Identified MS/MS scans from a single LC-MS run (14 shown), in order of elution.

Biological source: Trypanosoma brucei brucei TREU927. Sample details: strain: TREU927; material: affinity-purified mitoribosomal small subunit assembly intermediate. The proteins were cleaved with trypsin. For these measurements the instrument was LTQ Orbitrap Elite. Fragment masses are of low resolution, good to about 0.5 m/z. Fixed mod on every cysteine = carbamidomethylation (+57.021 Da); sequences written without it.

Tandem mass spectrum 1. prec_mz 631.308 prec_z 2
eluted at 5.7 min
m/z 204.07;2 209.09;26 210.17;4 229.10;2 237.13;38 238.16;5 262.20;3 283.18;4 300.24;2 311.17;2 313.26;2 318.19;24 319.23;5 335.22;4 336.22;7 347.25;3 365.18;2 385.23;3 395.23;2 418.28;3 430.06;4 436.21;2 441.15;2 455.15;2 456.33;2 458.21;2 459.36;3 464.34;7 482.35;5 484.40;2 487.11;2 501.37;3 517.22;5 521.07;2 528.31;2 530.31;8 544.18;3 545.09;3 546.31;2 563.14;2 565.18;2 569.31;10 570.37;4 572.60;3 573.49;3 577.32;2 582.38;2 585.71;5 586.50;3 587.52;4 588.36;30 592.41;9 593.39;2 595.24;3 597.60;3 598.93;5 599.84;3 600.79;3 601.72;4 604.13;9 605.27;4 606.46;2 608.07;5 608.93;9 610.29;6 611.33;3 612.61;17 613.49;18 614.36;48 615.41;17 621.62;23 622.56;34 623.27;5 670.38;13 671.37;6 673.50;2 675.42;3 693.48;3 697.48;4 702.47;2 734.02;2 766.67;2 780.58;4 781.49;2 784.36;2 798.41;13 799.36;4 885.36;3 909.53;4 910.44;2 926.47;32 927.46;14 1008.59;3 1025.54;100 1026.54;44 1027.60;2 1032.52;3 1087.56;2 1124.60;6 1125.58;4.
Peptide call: HVVQQTSFCR (almost certain)
Share of listed intensity explained: 50%
Bonds covered: 9 of 9
Protein: Metaxin glutathione S-transferase domain-containing protein (Tb10.70.7770, Q38CI9)
Location: 154-163
Neutral mass: 1260.601 Da
Identified fragments: 1025.54 y8; 1026.54 y8 isotope; 237.13 b2; 622.56 p-H2O++; 926.47 y7; 209.09 a2; 318.19 y2-NH3 or b3-H2O; 670.38 y5; 798.41 y6; 569.31 y4; 592.41 b5; 336.22 b3; 1124.60 y9; 671.37 y5 isotope; 482.35 y3; 1125.58 y9 isotope; 799.36 y6 isotope; 570.37 y4 isotope; 335.22 y2; 693.48 b6; 675.42 b6-H2O; 1087.56 b9; 593.39 b5 isotope

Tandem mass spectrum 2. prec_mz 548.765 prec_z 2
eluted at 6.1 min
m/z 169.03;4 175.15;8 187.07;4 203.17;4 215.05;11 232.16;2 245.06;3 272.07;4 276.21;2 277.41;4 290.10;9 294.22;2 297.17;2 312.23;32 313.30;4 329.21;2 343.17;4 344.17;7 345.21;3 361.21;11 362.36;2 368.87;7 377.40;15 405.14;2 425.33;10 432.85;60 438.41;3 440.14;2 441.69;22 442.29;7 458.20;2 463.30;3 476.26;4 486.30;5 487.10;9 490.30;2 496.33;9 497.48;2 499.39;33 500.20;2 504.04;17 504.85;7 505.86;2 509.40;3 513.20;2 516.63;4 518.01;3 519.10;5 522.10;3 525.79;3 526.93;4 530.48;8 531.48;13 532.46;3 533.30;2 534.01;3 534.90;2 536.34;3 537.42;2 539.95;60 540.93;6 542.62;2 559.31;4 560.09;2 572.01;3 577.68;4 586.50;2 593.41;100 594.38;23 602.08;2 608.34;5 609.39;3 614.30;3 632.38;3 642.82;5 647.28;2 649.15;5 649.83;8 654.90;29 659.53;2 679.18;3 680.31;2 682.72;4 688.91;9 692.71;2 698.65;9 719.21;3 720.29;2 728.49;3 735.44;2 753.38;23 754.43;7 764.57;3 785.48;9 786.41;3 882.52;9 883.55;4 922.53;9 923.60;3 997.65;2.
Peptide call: VDECPAIHR (almost certain)
Share of listed intensity explained: 59%
Bonds covered: 8 of 8
Protein: SAM-dependent MTase RsmB/NOP-type domain-containing protein (Tb11.01.8230, Q381D3)
Location: 776-784
Neutral mass: 1095.515 Da
Identified fragments: 593.41 y5; 432.85 y7-H2O++; 539.95 p-H2O++; 499.39 y8++; 312.23 y2; 753.38 y6; 594.38 y5 isotope; 441.69 y7++; 377.40 y6++; 215.05 b2; 425.33 y3; 882.52 y7; 496.33 y4; 922.53 b8; 785.48 b7; 175.15 y1; 754.43 y6 isotope; 344.17 b3; 486.30 b4-H2O; 476.26 a4; 187.07 a2; 883.55 y7 isotope; 786.41 b7 isotope; 923.60 b8 isotope; 294.22 y2-H2O; 497.48 y4 isotope

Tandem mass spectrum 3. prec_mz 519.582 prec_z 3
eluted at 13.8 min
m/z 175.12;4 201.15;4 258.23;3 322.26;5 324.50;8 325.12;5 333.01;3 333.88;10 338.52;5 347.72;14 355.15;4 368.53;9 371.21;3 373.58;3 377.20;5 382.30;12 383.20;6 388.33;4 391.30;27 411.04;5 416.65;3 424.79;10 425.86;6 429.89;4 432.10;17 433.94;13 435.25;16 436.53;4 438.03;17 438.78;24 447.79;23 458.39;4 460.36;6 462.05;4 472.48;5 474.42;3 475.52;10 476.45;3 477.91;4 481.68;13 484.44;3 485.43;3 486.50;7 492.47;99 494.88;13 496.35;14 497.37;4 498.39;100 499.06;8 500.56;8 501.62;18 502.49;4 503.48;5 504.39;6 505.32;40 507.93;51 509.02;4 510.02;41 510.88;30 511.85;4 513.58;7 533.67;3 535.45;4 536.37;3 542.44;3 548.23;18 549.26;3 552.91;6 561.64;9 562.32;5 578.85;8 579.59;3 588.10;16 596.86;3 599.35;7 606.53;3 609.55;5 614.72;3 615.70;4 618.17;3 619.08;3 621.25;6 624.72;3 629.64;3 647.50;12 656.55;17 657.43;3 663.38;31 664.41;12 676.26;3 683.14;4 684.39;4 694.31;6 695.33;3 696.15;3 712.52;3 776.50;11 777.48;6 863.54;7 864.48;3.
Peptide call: GGMHSSHSLDLIM[Oxidation]R (almost certain)
Share of listed intensity explained: 36%
Bonds covered: 10 of 13
Protein: Uncharacterized protein (Tb07.21H15.390, Q57XS1)
Location: 74-87
Neutral mass: 1555.724 Da
Identified fragments: 505.32 b10++; 663.38 y5; 391.30 b8++; 438.78 b9-H2O++; 447.79 b9++; 548.23 y4; 432.10 y7++ or y11-H2O+++; 438.03 y11+++; 656.55 y11++; 588.10 y10++; 435.25 y3; 496.35 b10-H2O++; 347.72 b7++; 481.68 y12+++; 664.41 y5 isotope; 382.30 b8-H2O++; 647.50 y11-H2O++; 776.50 y6; 561.64 b11++; 863.54 y7; 694.31 b7; 777.48 y6 isotope; 322.26 y2; 175.12 y1; 864.48 y7 isotope; 549.26 y4 isotope; 695.33 b7 isotope

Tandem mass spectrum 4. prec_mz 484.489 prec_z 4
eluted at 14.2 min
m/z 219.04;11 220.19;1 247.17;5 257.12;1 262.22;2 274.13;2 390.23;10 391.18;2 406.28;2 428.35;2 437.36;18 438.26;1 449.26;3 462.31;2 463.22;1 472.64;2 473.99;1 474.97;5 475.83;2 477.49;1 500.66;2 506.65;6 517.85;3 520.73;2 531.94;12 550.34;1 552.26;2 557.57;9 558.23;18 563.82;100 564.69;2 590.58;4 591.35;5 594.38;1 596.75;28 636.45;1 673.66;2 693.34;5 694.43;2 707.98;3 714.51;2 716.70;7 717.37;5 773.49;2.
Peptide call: FVEETYRHPGESLQSR (almost certain)
Share of listed intensity explained: 63%
Bonds covered: 6 of 15
Protein: Uncharacterized protein (Tb09.160.4750, Q38ET1)
Location: 549-564
Neutral mass: 1933.927 Da
Identified fragments: 563.82 y14+++; 596.75 y15+++; 437.36 y8++; 531.94 b8++; 219.04 a2; 390.23 y3; 247.17 b2; 262.22 y2; 673.66 b11++; 391.18 y3 isotope

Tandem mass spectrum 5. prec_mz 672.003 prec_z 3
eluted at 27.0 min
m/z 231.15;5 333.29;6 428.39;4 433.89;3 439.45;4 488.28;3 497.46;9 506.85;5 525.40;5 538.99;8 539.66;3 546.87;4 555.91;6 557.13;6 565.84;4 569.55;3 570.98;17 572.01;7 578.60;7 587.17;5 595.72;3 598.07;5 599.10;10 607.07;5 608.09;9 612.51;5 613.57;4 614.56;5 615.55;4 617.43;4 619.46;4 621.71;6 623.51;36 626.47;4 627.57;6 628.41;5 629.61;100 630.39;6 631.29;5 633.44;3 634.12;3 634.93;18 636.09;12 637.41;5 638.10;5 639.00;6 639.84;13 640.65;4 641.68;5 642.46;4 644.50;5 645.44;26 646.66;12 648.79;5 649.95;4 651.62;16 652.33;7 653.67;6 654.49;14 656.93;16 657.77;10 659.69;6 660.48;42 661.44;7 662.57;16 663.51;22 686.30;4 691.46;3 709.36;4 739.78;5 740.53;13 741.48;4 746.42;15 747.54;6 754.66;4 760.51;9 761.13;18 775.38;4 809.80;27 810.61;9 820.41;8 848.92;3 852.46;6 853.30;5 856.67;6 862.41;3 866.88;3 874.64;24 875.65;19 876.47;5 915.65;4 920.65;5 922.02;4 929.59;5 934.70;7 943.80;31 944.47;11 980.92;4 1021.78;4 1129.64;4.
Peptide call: KHFQSLHDFQTPEMLR (almost certain)
Share of listed intensity explained: 31%
Bonds covered: 5 of 15
Protein: RNA editing associated helicase 2 (REH2, Q581T1)
Location: 1733-1748
Neutral mass: 2012.987 Da
Identified fragments: 629.61 y15+++; 623.51 y15-H2O+++; 943.80 y15++; 645.44 y5; 874.64 y7; 634.93 b10++; 570.98 b9++; 746.42 y6; 497.46 b8++; 747.54 y6 isotope

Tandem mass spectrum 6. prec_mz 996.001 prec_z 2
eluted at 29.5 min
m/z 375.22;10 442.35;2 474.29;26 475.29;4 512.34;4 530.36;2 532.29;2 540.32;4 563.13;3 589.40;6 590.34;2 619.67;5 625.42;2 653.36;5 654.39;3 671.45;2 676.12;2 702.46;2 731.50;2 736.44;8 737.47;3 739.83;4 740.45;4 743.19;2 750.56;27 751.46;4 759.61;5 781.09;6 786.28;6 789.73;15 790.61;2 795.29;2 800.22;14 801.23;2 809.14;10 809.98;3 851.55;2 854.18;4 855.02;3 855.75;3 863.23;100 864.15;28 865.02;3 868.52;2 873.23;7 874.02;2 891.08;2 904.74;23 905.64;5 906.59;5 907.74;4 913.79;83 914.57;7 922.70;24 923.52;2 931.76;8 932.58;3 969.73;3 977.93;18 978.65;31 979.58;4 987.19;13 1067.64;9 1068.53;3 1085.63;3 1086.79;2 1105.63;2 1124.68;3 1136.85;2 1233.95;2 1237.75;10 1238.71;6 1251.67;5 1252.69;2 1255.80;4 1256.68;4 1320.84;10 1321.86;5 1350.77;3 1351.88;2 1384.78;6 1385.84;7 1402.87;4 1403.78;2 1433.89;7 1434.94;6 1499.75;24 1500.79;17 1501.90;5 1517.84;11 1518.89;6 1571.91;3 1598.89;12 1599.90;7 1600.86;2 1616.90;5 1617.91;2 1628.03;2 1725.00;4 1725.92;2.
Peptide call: EHPGHLSQQAGLFDVKVE (almost certain)
Share of listed intensity explained: 61%
Bonds covered: 10 of 17
Protein: ATP synthase subunit p18, mitochondrial (Tb427.05.1710, P0DPG4)
Location: 171-188
Neutral mass: 1989.987 Da
Identified fragments: 863.23 y16++; 913.79 b17-H2O++; 750.56 b14-H2O++; 474.29 y4; 922.70 b17++ or y17-H2O++; 1499.75 b14-H2O; 987.19 p-H2O++; 1598.89 b15-H2O; 1517.84 b14; 1320.84 y12; 809.14 b15++; 1237.75 b12-H2O; 375.22 y3; 1067.64 b10-H2O; 931.76 y17++; 736.44 y6; 1385.84 b13-NH3; 1433.89 y13; 1434.94 y13 isotope; 1384.78 b13-H2O; 1518.89 b14 isotope; 589.40 y5; 1616.90 b15; 1321.86 y12 isotope; 653.36 b6-H2O; 1725.00 y16; 740.45 b7-H2O; 540.32 b5-H2O; 1402.87 b13; 1255.80 b12; 475.29 y4 isotope; 1124.68 b11-H2O; 1085.63 b10; 737.47 y6 isotope; 1725.92 y16 isotope; 1628.03 y15; 1086.79 b10 isotope; 868.52 b8-H2O; 1403.78 b13 isotope; 1617.91 b15 isotope; 671.45 b6; 590.34 y5 isotope

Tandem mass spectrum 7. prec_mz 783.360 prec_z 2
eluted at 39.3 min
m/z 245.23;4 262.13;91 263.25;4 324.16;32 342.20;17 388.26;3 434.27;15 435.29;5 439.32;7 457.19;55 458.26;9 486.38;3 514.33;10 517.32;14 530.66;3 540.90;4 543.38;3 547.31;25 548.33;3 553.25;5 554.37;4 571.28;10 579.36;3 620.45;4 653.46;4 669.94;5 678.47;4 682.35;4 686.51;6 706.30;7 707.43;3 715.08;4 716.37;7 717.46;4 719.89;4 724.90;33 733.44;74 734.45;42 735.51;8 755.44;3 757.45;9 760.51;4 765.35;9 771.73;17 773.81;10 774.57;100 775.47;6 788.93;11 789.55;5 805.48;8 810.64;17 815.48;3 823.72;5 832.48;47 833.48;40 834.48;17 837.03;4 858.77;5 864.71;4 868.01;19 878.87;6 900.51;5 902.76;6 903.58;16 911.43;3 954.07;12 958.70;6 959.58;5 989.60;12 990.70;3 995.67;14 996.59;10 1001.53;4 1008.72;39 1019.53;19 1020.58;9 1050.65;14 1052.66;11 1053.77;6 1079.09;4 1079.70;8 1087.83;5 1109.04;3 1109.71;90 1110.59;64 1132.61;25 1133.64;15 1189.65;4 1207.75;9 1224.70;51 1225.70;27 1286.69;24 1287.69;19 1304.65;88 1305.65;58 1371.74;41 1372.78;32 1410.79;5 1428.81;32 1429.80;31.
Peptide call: HGFDGGYVWLGDSR (almost certain)
Share of listed intensity explained: 70%
Bonds covered: 12 of 13
Protein: Large ribosomal subunit protein uL3m (Tb03.5L5.850, Q580R4)
Location: 262-275
Neutral mass: 1564.705 Da
Identified fragments: 774.57 p-H2O++; 262.13 y2; 1109.71 y10; 1304.65 b12; 733.44 y6; 1110.59 y10 isotope; 1305.65 b12 isotope; 457.19 b4; 1224.70 y11; 832.48 y7; 1371.74 y12; 1372.78 y12 isotope; 324.16 b3-H2O; 1428.81 y13; 1429.80 y13 isotope; 1225.70 y11 isotope; 1132.61 b10; 547.31 y5; 1286.69 b12-H2O; 1019.53 b9; 1287.69 b12-H2O isotope; 342.20 b3; 1133.64 b10 isotope; 434.27 y4; 995.67 y8; 1052.66 y9; 571.28 b6; 996.59 y8 isotope; 514.33 b5; 1020.58 b9 isotope; 458.26 b4 isotope; 805.48 a8; 439.32 b4-H2O; 686.51 y12++; 1053.77 y9 isotope; 553.25 b6-H2O; 1410.79 y13-H2O; 435.29 y4 isotope; 245.23 y2-NH3; 1001.53 b9-H2O; 715.08 y13++; 1189.65 b11; 543.38 a6; 486.38 a5; 548.33 y5 isotope

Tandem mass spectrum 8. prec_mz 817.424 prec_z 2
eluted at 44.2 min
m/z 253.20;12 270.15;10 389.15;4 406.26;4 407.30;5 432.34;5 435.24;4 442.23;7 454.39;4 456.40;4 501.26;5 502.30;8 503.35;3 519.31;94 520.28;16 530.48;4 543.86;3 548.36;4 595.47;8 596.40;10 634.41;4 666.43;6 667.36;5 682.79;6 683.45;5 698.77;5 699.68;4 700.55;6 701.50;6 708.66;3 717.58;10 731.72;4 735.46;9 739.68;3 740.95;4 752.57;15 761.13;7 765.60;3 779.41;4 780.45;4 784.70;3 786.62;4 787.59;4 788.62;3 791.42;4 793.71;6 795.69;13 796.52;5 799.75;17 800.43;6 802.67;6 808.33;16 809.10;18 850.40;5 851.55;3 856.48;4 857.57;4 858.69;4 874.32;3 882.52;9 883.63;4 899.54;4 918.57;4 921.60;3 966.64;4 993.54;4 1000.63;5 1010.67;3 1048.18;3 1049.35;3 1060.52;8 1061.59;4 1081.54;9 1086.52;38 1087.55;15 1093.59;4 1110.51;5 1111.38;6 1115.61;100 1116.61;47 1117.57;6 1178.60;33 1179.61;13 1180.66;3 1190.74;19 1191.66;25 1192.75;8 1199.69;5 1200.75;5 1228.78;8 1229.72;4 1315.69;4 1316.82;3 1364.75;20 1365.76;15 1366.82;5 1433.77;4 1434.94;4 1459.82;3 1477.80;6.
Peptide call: LRWPAQFTDLSGSR (almost certain)
Share of listed intensity explained: 53%
Bonds covered: 10 of 13
Protein: Uncharacterized protein (Tb04.1D20.370, Q57Y20)
Location: 230-243
Neutral mass: 1632.833 Da
Identified fragments: 1115.61 b9; 519.31 y5; 1116.61 b9 isotope; 1178.60 y11; 1364.75 y12; 520.28 y5 isotope; 808.33 p-H2O++; 752.57 b6; 1365.76 y12 isotope; 1179.61 y11 isotope; 253.20 b2-NH3; 270.15 b2; 596.40 a5; 735.46 b6-NH3 or y7; 882.52 y8; 1081.54 y10; 502.30 y5-NH3; 1228.78 b10; 1000.63 b8; 883.63 y8 isotope; 1315.69 b11; 1229.72 b10 isotope; 993.54 y9-NH3; 406.26 y4; 456.40 b3; 634.41 y6; 899.54 b7; 1459.82 b13; 503.35 y5-NH3 isotope; 1316.82 b11 isotope

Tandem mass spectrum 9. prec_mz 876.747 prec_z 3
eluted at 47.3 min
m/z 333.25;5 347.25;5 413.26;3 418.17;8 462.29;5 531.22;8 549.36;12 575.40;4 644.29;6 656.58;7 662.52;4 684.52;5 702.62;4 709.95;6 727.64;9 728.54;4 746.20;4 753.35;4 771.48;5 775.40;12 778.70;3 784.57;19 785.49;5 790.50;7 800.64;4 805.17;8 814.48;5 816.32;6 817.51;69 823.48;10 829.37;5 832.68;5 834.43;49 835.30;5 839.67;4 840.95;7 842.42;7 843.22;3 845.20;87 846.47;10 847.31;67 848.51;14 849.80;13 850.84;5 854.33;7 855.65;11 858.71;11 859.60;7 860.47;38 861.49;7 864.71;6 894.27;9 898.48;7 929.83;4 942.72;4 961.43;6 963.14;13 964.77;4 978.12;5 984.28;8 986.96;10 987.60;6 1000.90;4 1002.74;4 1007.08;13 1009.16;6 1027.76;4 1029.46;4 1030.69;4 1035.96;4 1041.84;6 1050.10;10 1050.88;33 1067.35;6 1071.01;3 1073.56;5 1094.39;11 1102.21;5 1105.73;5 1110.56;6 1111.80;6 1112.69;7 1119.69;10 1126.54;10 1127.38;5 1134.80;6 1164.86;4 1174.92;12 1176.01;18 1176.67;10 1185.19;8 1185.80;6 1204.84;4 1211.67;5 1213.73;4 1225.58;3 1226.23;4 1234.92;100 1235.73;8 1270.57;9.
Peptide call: AEDLQVDAPLQDGEGEDTVRETVAA (highly likely)
Share of listed intensity explained: 28%
Bonds covered: 7 of 24
Protein: Uncharacterized protein (Tb06.26G9.1150, Q586Y7)
Location: 420-444
Neutral mass: 2627.219 Da
Identified fragments: 1234.92 b23++; 845.20 y16++; 834.43 b16++; 1176.01 b22-H2O++; 846.47 y8; 986.96 y19++; 894.27 y17++; 842.42 b8; 961.43 y9; 771.48 b7; 753.35 b7-H2O

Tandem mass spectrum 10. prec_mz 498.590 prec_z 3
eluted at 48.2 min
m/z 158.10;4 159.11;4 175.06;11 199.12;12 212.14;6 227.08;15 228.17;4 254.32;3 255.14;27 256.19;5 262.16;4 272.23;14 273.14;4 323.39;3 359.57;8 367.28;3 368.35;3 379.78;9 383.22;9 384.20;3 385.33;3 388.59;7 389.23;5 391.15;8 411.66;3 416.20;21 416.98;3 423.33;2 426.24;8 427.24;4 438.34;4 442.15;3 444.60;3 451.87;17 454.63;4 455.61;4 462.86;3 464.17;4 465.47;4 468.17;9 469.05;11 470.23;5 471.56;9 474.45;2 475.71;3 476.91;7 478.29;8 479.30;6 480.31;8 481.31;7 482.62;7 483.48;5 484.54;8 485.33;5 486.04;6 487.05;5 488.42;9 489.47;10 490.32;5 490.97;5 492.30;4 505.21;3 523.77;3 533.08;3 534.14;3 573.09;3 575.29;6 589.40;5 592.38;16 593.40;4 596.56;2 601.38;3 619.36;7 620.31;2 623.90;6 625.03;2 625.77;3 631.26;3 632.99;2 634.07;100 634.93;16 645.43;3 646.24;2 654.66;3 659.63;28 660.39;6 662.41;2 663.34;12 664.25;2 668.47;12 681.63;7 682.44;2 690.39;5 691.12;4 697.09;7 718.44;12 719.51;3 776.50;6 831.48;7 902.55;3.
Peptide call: SAAELFVLASNESR (almost certain)
Share of listed intensity explained: 22%
Bonds covered: 9 of 13
Protein: Rhodanese domain-containing protein (Tb09.160.5050, Q38EP7)
Location: 97-110
Neutral mass: 1492.748 Da
Identified fragments: 416.20 b8++; 451.87 b9++; 592.38 y5; 663.34 y6; 718.44 b7; 668.47 y12++; 175.06 y1; 379.78 y7-H2O++; 391.15 y3; 831.48 b8; 619.36 b6; 776.50 y7; 262.16 y2; 593.40 y5 isotope; 159.11 b2; 902.55 b9; 505.21 y4; 719.51 b7 isotope; 620.31 b6 isotope; 664.25 y6 isotope

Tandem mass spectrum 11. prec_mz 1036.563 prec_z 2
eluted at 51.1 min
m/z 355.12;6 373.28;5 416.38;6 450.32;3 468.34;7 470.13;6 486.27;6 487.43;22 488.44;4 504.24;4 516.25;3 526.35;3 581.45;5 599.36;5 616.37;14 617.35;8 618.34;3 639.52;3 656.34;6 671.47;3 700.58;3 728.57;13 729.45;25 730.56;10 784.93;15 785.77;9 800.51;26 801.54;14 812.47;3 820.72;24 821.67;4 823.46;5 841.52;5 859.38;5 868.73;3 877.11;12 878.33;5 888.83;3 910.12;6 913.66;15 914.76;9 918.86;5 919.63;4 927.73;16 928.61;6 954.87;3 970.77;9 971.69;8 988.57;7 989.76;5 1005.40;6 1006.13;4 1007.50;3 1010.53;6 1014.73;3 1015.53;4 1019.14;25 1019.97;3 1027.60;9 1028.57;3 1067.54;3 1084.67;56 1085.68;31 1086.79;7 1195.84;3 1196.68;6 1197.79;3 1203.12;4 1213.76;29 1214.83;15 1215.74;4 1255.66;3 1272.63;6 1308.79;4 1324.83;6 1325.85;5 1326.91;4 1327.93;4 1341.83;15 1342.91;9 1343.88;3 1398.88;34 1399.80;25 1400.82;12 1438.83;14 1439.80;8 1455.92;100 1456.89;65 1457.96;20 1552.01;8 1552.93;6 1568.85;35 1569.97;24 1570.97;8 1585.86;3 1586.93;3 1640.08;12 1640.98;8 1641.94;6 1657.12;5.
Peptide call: MSTLALGGQEGNLALEALKR (almost certain)
Share of listed intensity explained: 68%
Bonds covered: 15 of 19
Protein: Uncharacterized protein (Tb11.47.0024, Q387C7)
Location: 225-244
Neutral mass: 2071.111 Da
Identified fragments: 1455.92 y14; 1084.67 y10; 1568.85 y15; 1398.88 y13; 1085.68 y10 isotope; 1213.76 y11; 800.51 y7; 729.45 y6; 1399.80 y13 isotope; 1569.97 y15 isotope; 820.72 y16++; 487.43 y4; 927.73 y18++; 913.66 y8; 1341.83 y12; 784.93 y15++; 1214.83 y11 isotope; 1438.83 b15-H2O or y14-NH3; 616.37 y5; 801.54 y7 isotope; 728.57 y14++; 877.11 y17++; 1640.08 y16; 730.56 y6 isotope; 914.76 y8 isotope; 1342.91 y12 isotope; 617.35 b6; 1552.01 y15-NH3; 1640.98 y16 isotope; 988.57 b10; 1324.83 y12-NH3; 1272.63 b13; 656.34 b7-H2O; 416.38 y3; 486.27 b5-H2O; 1552.93 y15-NH3 isotope; 1196.68 y11-NH3; 859.38 b9; 989.76 b10 isotope; 841.52 b9-H2O; 488.44 y4 isotope; 504.24 b5; 1255.66 b13-NH3; 618.34 b6 isotope; 1197.79 y11-NH3 isotope; 1195.84 y11-H2O; 1586.93 b16 isotope; 1585.86 b16; 671.47 y12++

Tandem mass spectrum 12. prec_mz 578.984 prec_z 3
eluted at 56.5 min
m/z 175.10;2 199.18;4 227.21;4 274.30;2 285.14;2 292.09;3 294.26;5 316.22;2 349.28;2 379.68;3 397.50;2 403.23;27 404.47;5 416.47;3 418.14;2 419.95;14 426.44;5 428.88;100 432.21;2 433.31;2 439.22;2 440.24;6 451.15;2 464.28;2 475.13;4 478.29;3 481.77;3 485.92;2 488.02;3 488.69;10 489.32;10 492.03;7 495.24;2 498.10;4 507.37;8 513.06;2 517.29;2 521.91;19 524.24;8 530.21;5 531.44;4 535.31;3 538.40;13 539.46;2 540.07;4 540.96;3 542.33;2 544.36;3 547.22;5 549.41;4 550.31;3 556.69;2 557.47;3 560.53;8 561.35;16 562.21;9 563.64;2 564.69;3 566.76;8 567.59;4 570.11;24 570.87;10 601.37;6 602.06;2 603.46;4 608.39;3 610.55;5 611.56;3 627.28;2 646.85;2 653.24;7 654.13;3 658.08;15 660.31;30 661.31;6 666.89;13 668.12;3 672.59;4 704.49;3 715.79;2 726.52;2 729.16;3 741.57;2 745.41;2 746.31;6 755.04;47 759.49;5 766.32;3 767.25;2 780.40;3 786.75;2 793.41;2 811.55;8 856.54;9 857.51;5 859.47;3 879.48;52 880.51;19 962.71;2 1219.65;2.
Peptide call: ILGMDHLVPVGSLPMR (almost certain)
Share of listed intensity explained: 56%
Bonds covered: 11 of 15
Protein: tRNA pseudouridine synthase A, putative (Tb10.70.0780, Q38AZ7)
Location: 434-449
Neutral mass: 1733.930 Da
Identified fragments: 428.88 y8++; 879.48 b8; 755.04 y14++; 660.31 y6; 403.23 y3; 880.51 b8 isotope; 658.08 b13-H2O++; 419.95 y8-H2O++; 538.40 b10++; 666.89 b13++; 488.69 b9++; 856.54 y8; 566.76 b11++; 811.55 y15++; 661.31 y6 isotope; 857.51 y8 isotope; 530.21 b5; 759.49 y7; 227.21 b2; 199.18 a2; 780.40 b7; 478.29 y9++; 175.10 y1; 1219.65 b12

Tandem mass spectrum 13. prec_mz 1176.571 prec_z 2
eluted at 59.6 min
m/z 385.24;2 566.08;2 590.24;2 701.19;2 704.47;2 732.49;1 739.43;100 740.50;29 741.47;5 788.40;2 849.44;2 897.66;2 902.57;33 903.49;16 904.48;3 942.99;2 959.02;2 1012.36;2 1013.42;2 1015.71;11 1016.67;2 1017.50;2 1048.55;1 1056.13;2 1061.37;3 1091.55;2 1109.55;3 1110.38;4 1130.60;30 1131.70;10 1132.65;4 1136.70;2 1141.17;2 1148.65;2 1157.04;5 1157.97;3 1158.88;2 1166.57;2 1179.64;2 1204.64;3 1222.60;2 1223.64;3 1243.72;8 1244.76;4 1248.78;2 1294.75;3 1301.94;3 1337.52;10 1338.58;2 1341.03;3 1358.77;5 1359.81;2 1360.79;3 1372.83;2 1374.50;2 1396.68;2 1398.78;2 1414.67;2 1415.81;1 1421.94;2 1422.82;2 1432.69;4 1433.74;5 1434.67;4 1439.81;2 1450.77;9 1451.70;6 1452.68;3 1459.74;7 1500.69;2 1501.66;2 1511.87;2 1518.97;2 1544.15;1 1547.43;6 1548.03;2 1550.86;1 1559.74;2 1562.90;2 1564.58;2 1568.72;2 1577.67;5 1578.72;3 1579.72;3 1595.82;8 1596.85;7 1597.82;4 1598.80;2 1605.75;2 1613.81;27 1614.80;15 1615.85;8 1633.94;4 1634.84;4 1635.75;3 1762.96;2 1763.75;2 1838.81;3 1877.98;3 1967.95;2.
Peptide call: GLASFNESSTDIDLYPQELPR (almost certain)
Share of listed intensity explained: 69%
Bonds covered: 10 of 20
Protein: Small ribosomal subunit protein mS29 (Tb06.3A7.780, Q585C2)
Location: 307-327
Neutral mass: 2351.127 Da
Identified fragments: 739.43 y6; 902.57 y7; 1130.60 y9; 740.50 y6 isotope; 1613.81 b15; 903.49 y7 isotope; 1614.80 b15 isotope; 1015.71 y8; 1337.52 b13; 1131.70 y9 isotope; 1450.77 b14; 1243.72 y10; 1595.82 b15-H2O; 1459.74 y12; 1451.70 b14 isotope; 1433.74 b14-NH3; 1358.77 y11; 1244.76 y10 isotope; 1633.94 y14; 1432.69 b14-H2O; 1634.84 y14 isotope; 1434.67 b14-NH3 isotope; 1204.64 b12-H2O; 1109.55 b11; 1838.81 b17; 1359.81 y11 isotope; 1222.60 b12; 788.40 b8-H2O; 1422.82 a14; 385.24 y3; 1338.58 b13 isotope; 1016.67 y8 isotope; 1967.95 b18

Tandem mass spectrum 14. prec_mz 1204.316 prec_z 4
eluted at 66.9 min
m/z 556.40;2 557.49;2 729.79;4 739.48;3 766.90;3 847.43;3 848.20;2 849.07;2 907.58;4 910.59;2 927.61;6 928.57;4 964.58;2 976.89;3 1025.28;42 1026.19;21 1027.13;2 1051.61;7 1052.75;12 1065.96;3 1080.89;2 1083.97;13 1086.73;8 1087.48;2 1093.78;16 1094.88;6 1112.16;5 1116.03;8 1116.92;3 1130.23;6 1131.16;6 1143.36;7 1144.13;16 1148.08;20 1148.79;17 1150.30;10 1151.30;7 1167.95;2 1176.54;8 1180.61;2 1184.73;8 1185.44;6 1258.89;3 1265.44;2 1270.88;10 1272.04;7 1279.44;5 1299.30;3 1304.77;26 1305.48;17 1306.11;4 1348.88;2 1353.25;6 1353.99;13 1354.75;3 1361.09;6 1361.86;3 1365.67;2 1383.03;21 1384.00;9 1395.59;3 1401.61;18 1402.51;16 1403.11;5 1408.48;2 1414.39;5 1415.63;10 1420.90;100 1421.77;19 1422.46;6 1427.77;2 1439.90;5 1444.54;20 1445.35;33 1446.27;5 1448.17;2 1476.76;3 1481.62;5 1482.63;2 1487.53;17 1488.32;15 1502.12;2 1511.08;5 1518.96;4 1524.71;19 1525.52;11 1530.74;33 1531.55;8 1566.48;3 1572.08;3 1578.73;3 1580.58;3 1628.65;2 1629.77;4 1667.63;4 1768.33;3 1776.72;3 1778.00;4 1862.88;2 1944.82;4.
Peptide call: LIEEAGGSFTCVYMTHEGLYQELHPEEYPIFMDQELPERR (highly likely)
Share of listed intensity explained: 24%
Bonds covered: 11 of 39
Protein: Large ribosomal subunit protein uL15/eL18 domain-containing protein (Tb05.6E7.1030, Q57U68)
Location: 244-283
Neutral mass: 4813.235 Da
Identified fragments: 1025.28 y16++; 1530.74 y12; 1445.35 y23++; 1401.61 y34+++; 1093.78 y17++; 1052.75 y25+++; 1415.63 y11-H2O; 1150.30 y18++; 1270.88 y30+++; 1531.55 y12 isotope; 927.61 y7; 928.57 y7 isotope; 1427.77 b13; 556.40 b5